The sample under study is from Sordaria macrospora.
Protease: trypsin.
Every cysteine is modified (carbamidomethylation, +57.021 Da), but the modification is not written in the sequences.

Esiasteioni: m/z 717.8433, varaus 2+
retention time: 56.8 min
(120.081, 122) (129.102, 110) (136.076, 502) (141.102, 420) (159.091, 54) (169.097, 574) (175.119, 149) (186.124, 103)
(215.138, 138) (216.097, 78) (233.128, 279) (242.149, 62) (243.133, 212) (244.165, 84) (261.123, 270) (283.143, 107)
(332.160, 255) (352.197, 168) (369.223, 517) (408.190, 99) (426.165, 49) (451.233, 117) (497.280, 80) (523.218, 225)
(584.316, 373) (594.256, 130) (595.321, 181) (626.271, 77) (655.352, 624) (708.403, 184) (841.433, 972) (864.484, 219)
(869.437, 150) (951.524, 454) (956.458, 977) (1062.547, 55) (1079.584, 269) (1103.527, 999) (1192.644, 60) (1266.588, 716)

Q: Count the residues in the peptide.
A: Residue count: 12.

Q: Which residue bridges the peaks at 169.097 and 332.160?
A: The gap equals 163.063 and corresponds to tyrosine (Y), which has a residue mass of 163.063.

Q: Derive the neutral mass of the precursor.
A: Multiplying (m/z − 1.00728) by 2 gives a neutral mass of 1433.672 Da.

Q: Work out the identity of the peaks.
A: {"y1 +R": 175.119, "y3 +PP": 369.223, "y4 +Q": 497.280, "y5 +S": 584.316, "y6 +A": 655.352, "y7 +W": 841.433, "y8 +D": 956.458, "y9 +F": 1103.527, "y10 +Y": 1266.588, "b2 +AP": 169.097, "b3 +Y": 332.160, "b5 +FD": 594.256, "y3-NH3": 352.197, "a2": 141.102, "int. SQ": 216.097, "int. PY-CO": 233.128, "int. PY": 261.123, "int. PYF": 408.190, "int. YFD": 426.165, "int. PYFD": 523.218, "immonium F": 120.081, "immonium Y": 136.076, "immonium W": 159.091}

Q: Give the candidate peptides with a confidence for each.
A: APYFDWASQPPR (very strong, 99%)
Further peaks fit a co-eluting peptide: ELIQSGVIGTVYR (2+), giving b2 243.133, y5 595.321, y6 708.403, y9 951.524, y10 1079.584